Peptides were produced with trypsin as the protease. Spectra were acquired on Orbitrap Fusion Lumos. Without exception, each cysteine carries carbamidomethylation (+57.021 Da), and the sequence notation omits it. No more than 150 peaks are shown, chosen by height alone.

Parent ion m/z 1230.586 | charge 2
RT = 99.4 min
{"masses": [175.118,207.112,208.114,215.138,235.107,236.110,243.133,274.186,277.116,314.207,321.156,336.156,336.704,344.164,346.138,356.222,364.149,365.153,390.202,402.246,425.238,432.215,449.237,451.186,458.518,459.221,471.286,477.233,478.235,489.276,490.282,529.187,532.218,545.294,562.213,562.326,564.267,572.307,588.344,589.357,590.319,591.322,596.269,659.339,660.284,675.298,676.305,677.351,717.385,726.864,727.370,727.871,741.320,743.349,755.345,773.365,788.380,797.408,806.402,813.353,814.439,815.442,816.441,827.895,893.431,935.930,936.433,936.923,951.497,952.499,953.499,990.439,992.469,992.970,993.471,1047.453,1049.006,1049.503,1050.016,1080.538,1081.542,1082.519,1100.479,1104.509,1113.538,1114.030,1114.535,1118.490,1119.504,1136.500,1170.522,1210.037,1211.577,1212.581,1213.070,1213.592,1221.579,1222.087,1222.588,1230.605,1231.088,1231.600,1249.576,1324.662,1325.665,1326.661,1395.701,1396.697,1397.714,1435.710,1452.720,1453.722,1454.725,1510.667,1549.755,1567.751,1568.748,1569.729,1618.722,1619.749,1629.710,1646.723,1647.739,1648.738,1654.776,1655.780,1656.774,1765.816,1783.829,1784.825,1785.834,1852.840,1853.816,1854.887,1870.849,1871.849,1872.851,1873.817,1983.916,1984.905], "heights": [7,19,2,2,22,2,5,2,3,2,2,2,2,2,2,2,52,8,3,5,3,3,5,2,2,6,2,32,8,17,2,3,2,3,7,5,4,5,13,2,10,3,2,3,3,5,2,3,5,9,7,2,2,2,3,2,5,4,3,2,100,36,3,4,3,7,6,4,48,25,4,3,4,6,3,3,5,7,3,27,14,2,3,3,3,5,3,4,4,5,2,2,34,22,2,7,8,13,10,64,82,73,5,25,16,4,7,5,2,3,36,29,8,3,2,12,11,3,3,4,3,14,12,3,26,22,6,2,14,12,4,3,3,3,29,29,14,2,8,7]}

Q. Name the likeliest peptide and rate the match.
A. SFELLSESDGALMEHPEVSQVR
Confidence: 99%
Alternative assignments: none

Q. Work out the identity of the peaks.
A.
- 175.118: y_1
- 274.186: y_2
- 402.246: y_3
- 489.276: y_4
- 588.344: y_5
- 717.385: y_6
- 814.439: y_7
- 951.497: y_8
- 1080.538: y_9
- 1211.577: y_10
- 1324.662: y_11
- 1395.701: y_12
- 1452.720: y_13
- 726.864: y_13^2
- 1567.751: y_14
- 1654.776: y_15
- 827.895: y_15^2
- 1783.829: y_16
- 1870.849: y_17
- 935.930: y_17^2
- 1983.916: y_18
- 992.469: y_18^2
- 1049.006: y_19^2
- 1113.538: y_20^2
- 235.107: b_2
- 364.149: b_3
- 477.233: b_4
- 590.319: b_5
- 677.351: b_6
- 893.431: b_8
- 1136.500: b_11
- 1249.576: b_12
- 1646.723: b_15
- 797.408: y_7-17
- 1435.710: y_13-17
- 1549.755: y_14-18
- 1765.816: y_16-18
- 1852.840: y_17-18
- 1853.816: y_17-17
- 346.138: b_3-18
- 459.221: b_4-18
- 572.307: b_5-18
- 659.339: b_6-18
- 788.380: b_7-18
- 990.439: b_9-18
- 1047.453: b_10-18
- 1118.490: b_11-18
- 207.112: a_2
- 336.156: a_3
- 449.237: a_4
- 1221.579: p-18^2
- 215.138: internal EL-28
- 243.133: internal EL
- 277.116: internal FE
- 314.207: internal LLS
- 390.202: internal FEL
- 208.114: a_2+i
- 236.110: b_2+i
- 365.153: b_3+i
- 478.235: b_4+i
- 490.282: y_4+i
- 591.322: b_5+i
- 727.370: y_13^2+i
- 727.871: y_13^2+2i
- 815.442: y_7+i
- 816.441: y_7+2i
- 936.433: y_17^2+i
- 952.499: y_8+i
- 953.499: y_8+2i
- 992.970: y_18^2+i
- 993.471: y_18^2+2i
- 1049.503: y_19^2+i
- 1081.542: y_9+i
- 1212.581: y_10+i
- 1213.592: y_10+2i
- 1222.087: p-18^2+i
- 1222.588: p-18^2+2i
- 1325.665: y_11+i
- 1326.661: y_11+2i
- 1396.697: y_12+i
- 1453.722: y_13+i
- 1454.725: y_13+2i
- 1568.748: y_14+i
- 1647.739: b_15+i
- 1648.738: b_15+2i
- 1655.780: y_15+i
- 1656.774: y_15+2i
- 1784.825: y_16+i
- 1785.834: y_16+2i
- 1871.849: y_17+i
- 1872.851: y_17+2i
- 1984.905: y_18+i

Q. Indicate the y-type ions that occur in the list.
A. y1, y2, y3, y4, y5, y6, y7, y8, y9, y10, y11, y12, y13, y14, y15, y16, y17, y18, y19 and y20.

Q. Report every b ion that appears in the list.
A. b2, b3, b4, b5, b6, b8, b11, b12 and b15.